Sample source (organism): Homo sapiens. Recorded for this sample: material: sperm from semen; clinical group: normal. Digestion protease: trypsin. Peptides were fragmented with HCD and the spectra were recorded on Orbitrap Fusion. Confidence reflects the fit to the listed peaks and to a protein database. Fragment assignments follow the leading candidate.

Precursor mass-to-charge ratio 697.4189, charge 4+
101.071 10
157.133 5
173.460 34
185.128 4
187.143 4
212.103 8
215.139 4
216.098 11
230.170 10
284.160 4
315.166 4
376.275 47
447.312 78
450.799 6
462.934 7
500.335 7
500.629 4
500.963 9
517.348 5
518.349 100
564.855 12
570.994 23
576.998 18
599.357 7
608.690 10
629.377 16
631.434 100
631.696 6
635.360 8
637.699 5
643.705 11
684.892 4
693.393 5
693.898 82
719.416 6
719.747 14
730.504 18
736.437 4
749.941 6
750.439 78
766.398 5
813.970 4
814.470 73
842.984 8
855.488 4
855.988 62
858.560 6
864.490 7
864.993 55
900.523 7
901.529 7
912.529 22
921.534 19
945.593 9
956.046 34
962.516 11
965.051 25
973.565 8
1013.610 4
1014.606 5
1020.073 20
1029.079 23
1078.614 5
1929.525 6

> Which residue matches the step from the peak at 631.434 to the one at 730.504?
The separation is 99.070, consistent with valine (V) at residue mass 99.068.

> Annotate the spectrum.
376.275 y1 +K(+229.16) | 447.312 y2 +A | 518.349 y3 +A | 631.434 y4 +L | 730.504 y5 +V | 858.560 y6 +Q | 945.593 y7 +S | 450.799 b4 2+ | 500.335 b5 2+ +V | 564.855 b6 2+ +E | 629.377 b7 2+ +E | 693.898 b8 2+ +E | 750.439 b9 2+ +I | 814.470 b10 2+ +Q | 864.993 b11 2+ +T | 921.534 b12 2+ +L | 965.051 b13 2+ +S | 1029.079 b14 2+ +Q | 1078.614 b15 2+ +V | 684.892 b8-H2O 2+ | 855.988 b11-H2O 2+ | 912.529 b12-H2O 2+ | 956.046 b13-H2O 2+ | 1020.073 b14-H2O 2+ | 157.133 int. LA-CO | 185.128 int. LA | 187.143 int. TL-CO | 215.139 int. TL | 216.098 int. SQ | 315.166 int. SQV | 101.071 Imm-Q | 230.170 tag ion

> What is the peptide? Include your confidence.
(+229.16)-ELAK(+229.16)VEEEIQTLSQVLAAK(+229.16) (99%)
Probable co-eluting peptide: (+229.16)-EDVLTLLLPVMGDSK(+229.16) (3+), giving 635.360 y4 | 766.398 y5 | 900.523 b6 | 962.516 y7 | 1013.610 b7